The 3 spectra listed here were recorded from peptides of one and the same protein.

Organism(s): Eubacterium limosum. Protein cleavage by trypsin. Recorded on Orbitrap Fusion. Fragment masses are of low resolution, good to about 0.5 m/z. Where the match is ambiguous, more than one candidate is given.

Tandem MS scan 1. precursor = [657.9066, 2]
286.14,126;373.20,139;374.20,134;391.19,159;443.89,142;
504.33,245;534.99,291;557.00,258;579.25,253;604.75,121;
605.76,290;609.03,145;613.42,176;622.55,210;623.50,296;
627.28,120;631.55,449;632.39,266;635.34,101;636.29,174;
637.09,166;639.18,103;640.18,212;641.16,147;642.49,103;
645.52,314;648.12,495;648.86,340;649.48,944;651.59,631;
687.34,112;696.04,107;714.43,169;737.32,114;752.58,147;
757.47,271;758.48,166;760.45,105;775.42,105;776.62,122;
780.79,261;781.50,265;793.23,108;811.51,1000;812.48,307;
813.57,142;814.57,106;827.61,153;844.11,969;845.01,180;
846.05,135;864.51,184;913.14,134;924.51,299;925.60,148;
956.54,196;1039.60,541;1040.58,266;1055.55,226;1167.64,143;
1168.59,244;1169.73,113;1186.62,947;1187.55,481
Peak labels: 714.43 -> y6+, 811.51 -> y7+ +P, 924.51 -> y8+ +L, 1039.60 -> y9+ +D, 1186.62 -> y10+ +F, 391.19 -> b3+ +KFD, 504.33 -> b4+ +L, 956.54 -> b8+, 1055.55 -> b9+ +V, 1168.59 -> b10+ +I, 373.20 -> b3-H2O+, 648.86 -> p-H2O++, 812.48 -> y7+ M+1, 925.60 -> y8+ M+1, 1040.58 -> y9+ M+1, 1169.73 -> b10+ M+1, 1187.55 -> y10+ M+1
Putative peptide: KFDLPIIEVIK (confidence 0.99)

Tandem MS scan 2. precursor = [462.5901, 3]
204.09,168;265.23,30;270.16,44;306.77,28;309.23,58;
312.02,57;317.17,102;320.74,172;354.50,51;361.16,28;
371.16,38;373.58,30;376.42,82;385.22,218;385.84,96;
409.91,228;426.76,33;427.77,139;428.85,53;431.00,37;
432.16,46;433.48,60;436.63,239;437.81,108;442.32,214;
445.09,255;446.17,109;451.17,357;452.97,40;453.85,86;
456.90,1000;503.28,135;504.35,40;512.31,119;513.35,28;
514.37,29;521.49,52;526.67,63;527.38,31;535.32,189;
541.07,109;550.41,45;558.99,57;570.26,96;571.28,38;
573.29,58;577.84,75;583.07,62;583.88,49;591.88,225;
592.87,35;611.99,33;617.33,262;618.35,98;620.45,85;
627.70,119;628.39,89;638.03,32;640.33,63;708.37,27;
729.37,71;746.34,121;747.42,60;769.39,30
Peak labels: 204.09 -> y2+ +GK, 317.17 -> y3+ +I, 503.28 -> y4+ +W, 617.33 -> y5+ +N, 309.23 -> y5++, 746.34 -> y6+ +E, 270.16 -> b2+ +IR, 512.31 -> b4+ +LE, 640.33 -> b5+ +Q, 320.74 -> b5++, 769.39 -> b6+ +E, 385.22 -> b6++, 442.32 -> b7++ +N, 535.32 -> b8++ +W, 591.88 -> b9++ +I, 620.45 -> b10++ +G, 376.42 -> b6-H2O++, 456.90 -> p-H2O+++, 504.35 -> y4+ M+1, 513.35 -> b4+ M+1, 618.35 -> y5+ M+1, 747.42 -> y6+ M+1
Putative peptide: IRLEQENWIGK (confidence 0.99)

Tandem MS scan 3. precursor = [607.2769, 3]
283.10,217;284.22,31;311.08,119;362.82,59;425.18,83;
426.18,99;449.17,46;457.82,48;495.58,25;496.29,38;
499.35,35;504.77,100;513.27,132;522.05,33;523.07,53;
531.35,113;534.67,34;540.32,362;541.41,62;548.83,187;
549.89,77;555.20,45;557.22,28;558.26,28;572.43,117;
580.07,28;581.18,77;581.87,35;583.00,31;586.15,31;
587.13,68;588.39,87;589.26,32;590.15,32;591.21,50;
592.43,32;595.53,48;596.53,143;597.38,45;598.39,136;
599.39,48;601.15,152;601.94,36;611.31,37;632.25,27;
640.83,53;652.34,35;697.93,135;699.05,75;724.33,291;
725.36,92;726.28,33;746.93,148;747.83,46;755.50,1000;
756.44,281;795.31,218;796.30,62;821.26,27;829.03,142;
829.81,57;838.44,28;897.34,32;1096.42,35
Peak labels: 425.18 -> y3+ +YDK, 611.31 -> y5+ +AD, 724.33 -> y6+ +L, 795.31 -> y7+ +A, 697.93 -> y12++, 755.50 -> y13++ +D, 829.03 -> y14++ +F, 311.08 -> b2+ +YF, 426.18 -> b3+ +D, 897.34 -> b7+, 449.17 -> b7++, 513.27 -> b8++ +Q, 1096.42 -> b9+ +A, 548.83 -> b9++, 596.53 -> b10-H2O++, 283.10 -> a2+, 540.32 -> y4+ or b4+, 725.36 -> y6+ M+1, 796.30 -> y7+ M+1
Putative peptide: YFDNKNDQALADYDK (confidence 0.99)

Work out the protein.
Leucine--tRNA ligase (leuS, A0ABT5UUW2).

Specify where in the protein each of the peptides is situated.
IRLEQENWIGK (215-225), KFDLPIIEVIK (354-364), YFDNKNDQALADYDK (508-522).

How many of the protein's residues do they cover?
Residues covered: 37; residues in the protein: 803; coverage: 5%.